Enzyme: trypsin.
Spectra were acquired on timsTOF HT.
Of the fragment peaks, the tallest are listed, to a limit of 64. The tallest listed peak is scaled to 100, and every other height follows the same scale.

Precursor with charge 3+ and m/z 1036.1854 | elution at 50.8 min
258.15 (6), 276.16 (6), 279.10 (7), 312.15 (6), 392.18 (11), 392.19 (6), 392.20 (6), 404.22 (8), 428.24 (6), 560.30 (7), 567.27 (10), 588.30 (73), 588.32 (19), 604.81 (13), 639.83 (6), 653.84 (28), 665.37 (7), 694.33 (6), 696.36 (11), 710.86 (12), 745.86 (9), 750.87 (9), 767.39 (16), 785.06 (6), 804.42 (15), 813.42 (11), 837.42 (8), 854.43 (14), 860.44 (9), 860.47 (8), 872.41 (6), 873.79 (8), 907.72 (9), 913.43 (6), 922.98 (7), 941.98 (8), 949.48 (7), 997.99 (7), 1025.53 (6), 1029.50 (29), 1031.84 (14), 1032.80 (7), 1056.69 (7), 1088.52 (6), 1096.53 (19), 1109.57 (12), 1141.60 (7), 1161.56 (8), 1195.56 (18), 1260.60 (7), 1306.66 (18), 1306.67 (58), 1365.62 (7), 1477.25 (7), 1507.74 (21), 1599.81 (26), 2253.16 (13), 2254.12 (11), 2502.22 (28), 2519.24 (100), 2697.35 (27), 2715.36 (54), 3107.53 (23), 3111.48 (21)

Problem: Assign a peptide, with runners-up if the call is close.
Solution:
1. DYLPVPQSSTGNGAIVSNPLGNASSIYGAEK: 0.99

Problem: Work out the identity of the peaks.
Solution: 258.15 is y2-H2O | 276.16 is y2 | 279.10 is b2 | 392.18 is b3 | 404.22 is y4 | 567.27 is y5 | 588.30 is b5 | 653.84 is y13(2+) | 710.86 is y14(2+) | 745.86 is y15-NH3(2+) | 767.39 is y7 | 813.42 is b7 | 854.43 is y8 | 860.44 is y17(2+) | 1088.52 is b10 | 1096.53 is y11 | 1306.67 is y13 | 1507.74 is y15 | 1599.81 is b16 | 2253.16 is b23 | 2502.22 is y26-NH3 | 2519.24 is y26 | 2697.35 is y28-H2O | 2715.36 is y28

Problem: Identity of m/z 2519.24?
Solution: The annotation at m/z 2519.24 is y26, which stands for the last 26 residues (PQSSTGNGAIVSNPLGNASSIYGAEK), charge 1+.

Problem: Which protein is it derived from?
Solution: RHS repeat-associated core domain-containing protein (D1632_15395, A0A3M7L9P9), residues 90 to 120.

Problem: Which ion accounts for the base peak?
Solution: The signal at m/z 2519.24 corresponds to y26, namely the last 26 residues (PQSSTGNGAIVSNPLGNASSIYGAEK), charge 1+.